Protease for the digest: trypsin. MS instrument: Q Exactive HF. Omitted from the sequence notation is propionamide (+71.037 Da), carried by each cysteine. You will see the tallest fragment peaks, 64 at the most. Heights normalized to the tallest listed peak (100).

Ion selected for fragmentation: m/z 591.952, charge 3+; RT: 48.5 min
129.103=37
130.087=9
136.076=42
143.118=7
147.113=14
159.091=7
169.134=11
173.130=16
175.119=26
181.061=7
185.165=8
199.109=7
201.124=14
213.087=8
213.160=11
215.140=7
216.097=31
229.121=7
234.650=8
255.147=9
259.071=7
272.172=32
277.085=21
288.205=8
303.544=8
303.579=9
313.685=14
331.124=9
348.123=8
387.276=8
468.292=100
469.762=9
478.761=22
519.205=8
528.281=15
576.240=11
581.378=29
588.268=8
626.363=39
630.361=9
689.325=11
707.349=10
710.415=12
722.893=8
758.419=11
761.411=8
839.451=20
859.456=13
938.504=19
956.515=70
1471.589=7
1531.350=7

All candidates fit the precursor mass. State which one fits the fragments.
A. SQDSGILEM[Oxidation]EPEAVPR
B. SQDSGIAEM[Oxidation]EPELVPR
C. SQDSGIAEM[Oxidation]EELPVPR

Answer: C
Matched b and y fragment ions: 5 for A, 7 for B and 10 for C.

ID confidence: almost certain
Assignments: 175.119 -> y1, 216.097 -> b2, 234.650 -> y4^2, 255.147 -> y2-17, 272.172 -> y2, 331.124 -> b3, 348.123 -> internal-AEM[Oxidation], 468.292 -> y4, 581.378 -> y5, 588.268 -> b6, 710.415 -> y6, 839.451 -> y7